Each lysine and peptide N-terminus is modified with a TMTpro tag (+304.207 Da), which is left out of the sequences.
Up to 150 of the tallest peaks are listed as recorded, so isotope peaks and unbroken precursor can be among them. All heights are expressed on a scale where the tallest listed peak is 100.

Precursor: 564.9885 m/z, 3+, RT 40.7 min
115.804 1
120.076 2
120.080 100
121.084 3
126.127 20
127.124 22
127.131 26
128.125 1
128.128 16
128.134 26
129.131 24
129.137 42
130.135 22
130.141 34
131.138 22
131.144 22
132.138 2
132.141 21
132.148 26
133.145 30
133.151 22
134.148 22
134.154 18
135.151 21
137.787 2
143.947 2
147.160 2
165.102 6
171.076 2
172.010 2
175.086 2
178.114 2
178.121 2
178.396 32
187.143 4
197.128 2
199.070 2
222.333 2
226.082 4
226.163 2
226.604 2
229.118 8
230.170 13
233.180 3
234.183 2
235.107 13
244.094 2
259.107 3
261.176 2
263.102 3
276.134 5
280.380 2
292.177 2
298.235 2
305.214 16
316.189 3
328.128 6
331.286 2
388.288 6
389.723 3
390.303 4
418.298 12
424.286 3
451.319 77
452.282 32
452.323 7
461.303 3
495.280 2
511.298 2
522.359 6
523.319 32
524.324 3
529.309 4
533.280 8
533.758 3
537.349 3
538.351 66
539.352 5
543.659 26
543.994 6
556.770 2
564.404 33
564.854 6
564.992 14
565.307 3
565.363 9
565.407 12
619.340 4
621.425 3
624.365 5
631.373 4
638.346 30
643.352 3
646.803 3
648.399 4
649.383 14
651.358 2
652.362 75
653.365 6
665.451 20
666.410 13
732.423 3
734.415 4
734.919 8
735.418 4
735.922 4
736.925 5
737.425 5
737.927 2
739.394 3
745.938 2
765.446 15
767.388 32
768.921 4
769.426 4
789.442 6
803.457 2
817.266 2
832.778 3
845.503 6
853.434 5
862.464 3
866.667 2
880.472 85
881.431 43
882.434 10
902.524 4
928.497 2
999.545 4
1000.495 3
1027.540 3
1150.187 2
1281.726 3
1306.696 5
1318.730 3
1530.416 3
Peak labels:
y1	451.32
y1^2+	226.16
y2	538.35
y3	666.41
y5	928.50
b1	452.28
b2	523.32
b3	652.36
b4	765.45
b5	880.47
b6	1027.54
y3-H2O	648.40
y3-NH3	649.38
b5-H2O	862.46
a1	424.29
a3	624.37
a6	999.55
int(ID)	229.12
int(DF-CO)	235.11
int(DF)	263.10
int(FQ)	276.13
F immonium	120.08
cleaved tag	305.21
reporter ion	126.13
reporter ion	127.12
reporter ion	127.13
reporter ion	128.13
reporter ion	128.13
reporter ion	128.13
reporter ion	129.13
reporter ion	129.14
reporter ion	130.14
reporter ion	130.14
reporter ion	131.14
reporter ion	131.14
reporter ion	132.14
reporter ion	132.14
reporter ion	132.15
reporter ion	133.15
reporter ion	133.15
reporter ion	134.15
reporter ion	134.15
reporter ion	135.15
F immonium M+1	121.08
y1 M+1	452.32
b2 M+1	524.32
y2 M+1	539.35
b3 M+1	653.37
Peptide call: FAEIDFQSK - very strong
Modifications: only the fixed ones | Error: +3.4 ppm | Share of listed intensity explained: 66% | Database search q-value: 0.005 | Species: Saccharomyces cerevisiae | Order not fixed by the main ion series: none

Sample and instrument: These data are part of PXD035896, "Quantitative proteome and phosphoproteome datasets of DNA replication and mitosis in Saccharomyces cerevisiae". This sample is of Saccharomyces cerevisiae origin. Proteins were digested with trypsin. Method used for fragmentation: HCD.